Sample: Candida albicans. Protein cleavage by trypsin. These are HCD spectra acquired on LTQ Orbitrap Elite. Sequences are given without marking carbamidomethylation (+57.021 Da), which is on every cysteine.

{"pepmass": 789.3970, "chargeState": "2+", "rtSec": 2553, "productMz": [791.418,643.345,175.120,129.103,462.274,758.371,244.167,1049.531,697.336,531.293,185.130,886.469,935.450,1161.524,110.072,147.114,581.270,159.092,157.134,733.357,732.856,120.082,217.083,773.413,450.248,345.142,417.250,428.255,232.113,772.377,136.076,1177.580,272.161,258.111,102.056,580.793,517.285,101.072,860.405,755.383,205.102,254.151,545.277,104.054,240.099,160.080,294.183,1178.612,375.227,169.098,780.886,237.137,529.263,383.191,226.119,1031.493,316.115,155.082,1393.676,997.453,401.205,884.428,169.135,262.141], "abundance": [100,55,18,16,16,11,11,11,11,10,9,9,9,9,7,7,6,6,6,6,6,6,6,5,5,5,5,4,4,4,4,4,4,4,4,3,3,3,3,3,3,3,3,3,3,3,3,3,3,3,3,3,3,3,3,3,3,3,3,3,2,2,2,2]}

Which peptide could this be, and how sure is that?
LASEQYKDPELER
Probability: 99%
Lower-ranked matches: none

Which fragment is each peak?
* 101.072 = imm. Q
* 102.056 = imm. E
* 136.076 = imm. Y
* 157.134 = a2
* 175.120 = y1
* 185.130 = b2
* 217.083 = int. SE
* 240.099 = int. EQ-H2O
* 244.167 = a3
* 254.151 = b3-H2O
* 258.111 = int. EQ
* 272.161 = b3
* 345.142 = int. SEQ
* 383.191 = b4-H2O
* 401.205 = b4
* 417.250 = y3
* 529.263 = b5
* 580.793 = y9-NH3 2+
* 581.270 = b10 2+
* 643.345 = y5
* 697.336 = y11 2+
* 732.856 = y12 2+
* 733.357 = y12 2+ 13C
* 758.371 = y6
* 780.886 = precursor-NH3 2+
* 886.469 = y7
* 935.450 = b8
* 1049.531 = y8
* 1177.580 = y9
* 1393.676 = y11

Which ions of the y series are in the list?
y1, y3, y5, y6, y7, y8, y9, y11 and y12.